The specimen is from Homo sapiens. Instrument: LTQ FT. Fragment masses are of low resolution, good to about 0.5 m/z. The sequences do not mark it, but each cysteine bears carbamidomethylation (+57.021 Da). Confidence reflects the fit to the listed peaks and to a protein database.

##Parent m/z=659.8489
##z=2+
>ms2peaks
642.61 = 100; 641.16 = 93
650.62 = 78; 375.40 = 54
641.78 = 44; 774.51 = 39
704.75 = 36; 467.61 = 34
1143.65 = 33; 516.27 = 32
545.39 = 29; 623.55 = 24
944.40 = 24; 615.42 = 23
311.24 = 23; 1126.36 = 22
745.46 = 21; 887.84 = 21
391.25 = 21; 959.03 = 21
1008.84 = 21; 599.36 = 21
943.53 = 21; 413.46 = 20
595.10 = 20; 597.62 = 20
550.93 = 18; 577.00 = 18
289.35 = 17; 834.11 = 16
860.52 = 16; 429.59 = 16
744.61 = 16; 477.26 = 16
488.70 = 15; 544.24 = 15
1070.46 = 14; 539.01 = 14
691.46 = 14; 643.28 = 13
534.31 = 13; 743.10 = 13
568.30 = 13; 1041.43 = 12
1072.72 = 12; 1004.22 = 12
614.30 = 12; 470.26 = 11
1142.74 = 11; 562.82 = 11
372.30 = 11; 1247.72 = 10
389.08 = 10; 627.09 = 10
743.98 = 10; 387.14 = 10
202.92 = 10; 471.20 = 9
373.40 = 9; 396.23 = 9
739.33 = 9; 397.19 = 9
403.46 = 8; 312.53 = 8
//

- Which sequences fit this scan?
  #1 ACGERLSLGLSR | 99%

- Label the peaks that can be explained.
  375.40 [y3], 545.39 [y5], 745.46 [y7], 516.27 [y9 2+], 1247.72 [y11], 289.35 [b3], 774.51 [b7], 944.40 [b9], 615.42 [y6-NH3 or y11-H2O 2+], 650.62 [precursor-H2O 2+]